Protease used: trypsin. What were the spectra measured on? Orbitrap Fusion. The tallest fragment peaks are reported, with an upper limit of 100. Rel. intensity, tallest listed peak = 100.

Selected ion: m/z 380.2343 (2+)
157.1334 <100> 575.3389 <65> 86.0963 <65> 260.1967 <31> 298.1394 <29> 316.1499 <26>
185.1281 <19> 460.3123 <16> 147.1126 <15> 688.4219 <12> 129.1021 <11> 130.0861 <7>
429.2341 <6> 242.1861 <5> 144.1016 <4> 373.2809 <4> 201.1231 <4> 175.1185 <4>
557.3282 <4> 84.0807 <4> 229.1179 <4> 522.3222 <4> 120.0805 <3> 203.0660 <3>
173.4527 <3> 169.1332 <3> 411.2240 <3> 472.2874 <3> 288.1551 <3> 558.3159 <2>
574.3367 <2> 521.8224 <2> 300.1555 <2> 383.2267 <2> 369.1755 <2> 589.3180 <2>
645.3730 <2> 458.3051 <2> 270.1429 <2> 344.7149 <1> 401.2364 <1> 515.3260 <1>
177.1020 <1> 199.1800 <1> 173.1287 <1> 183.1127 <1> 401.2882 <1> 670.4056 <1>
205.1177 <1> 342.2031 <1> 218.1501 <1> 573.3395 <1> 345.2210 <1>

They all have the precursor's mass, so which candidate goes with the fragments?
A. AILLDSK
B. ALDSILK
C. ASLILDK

The answer is ALDSILK, option B. How many b and y ions match? 5 for A, 9 for B and 3 for C.

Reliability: very high, 98%
Fragment assignments:
* 157.1334 = a2
* 575.3389 = y5
* 86.0963 = imm L/I
* 260.1967 = y2
* 298.1394 = internal LDS-18
* 316.1499 = internal LDS
* 185.1281 = b2
* 460.3123 = y4
* 147.1126 = y1
* 688.4219 = y6
* 129.1021 = y1-18
* 130.0861 = y1-17
* 429.2341 = internal LDSI
* 242.1861 = y2-18
* 373.2809 = y3
* 201.1231 = internal SI
* 557.3282 = y5-18
* 84.0807 = imm K-17
* 229.1179 = internal LD
* 203.0660 = internal DS
* 558.3159 = y5-17
* 300.1555 = b3
* 369.1755 = b4-18
* 344.7149 = y6(2+)
* 173.1287 = internal SI-28
* 183.1127 = internal SI-18
* 670.4056 = y6-18